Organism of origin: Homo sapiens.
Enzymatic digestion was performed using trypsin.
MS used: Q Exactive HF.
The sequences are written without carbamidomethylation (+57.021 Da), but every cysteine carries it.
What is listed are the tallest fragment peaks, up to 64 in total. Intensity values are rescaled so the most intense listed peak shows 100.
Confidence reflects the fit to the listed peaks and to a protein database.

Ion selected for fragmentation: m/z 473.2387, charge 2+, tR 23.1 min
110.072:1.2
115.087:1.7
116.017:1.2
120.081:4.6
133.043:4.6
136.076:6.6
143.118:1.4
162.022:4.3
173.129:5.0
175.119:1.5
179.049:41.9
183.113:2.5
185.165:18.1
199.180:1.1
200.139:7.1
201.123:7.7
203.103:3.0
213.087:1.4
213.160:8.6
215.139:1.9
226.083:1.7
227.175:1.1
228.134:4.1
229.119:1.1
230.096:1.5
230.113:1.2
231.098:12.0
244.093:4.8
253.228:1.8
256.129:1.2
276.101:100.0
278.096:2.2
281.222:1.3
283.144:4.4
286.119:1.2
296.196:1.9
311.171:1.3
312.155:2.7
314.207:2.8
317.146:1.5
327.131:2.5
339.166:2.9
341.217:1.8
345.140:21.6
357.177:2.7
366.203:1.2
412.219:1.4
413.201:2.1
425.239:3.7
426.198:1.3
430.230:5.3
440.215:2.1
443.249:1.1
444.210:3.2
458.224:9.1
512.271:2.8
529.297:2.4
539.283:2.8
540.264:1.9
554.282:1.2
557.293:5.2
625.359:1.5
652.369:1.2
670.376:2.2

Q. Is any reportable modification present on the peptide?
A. No, there is none to report.

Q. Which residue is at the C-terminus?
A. Cysteine, symbol C.

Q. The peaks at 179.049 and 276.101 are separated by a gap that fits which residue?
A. Delta = 97.052; match: proline (P) (residue mass 97.053).

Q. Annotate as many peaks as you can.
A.
179.049 → y1 +C
276.101 → y2 +P
213.160 → b2 +IV
314.207 → b3 +T
443.249 → b4 +E
557.293 → b5 +N
670.376 → b6 +I
296.196 → b3-H2O
425.239 → b4-H2O
539.283 → b5-H2O
540.264 → b5-NH3
652.369 → b6-H2O
185.165 → a2
529.297 → a5
173.129 → int. VT-CO
183.113 → int. VT-H2O
200.139 → int. NI-CO
201.123 → int. VT
203.103 → int. TE-CO
213.087 → int. TE-H2O
226.083 → int. EN-H2O
228.134 → int. NI
231.098 → int. TE
244.093 → int. EN
327.131 → int. TEN-H2O
339.166 → int. ENI-H2O
345.140 → int. TEN
357.177 → int. ENI
444.210 → int. VTEN
458.224 → int. TENI
133.043 → imm(C(cam))

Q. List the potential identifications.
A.
1. IVTENIPC: 99%

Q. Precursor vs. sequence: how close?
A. m/z calculated: 473.2391. Resulting error: -0.9 ppm.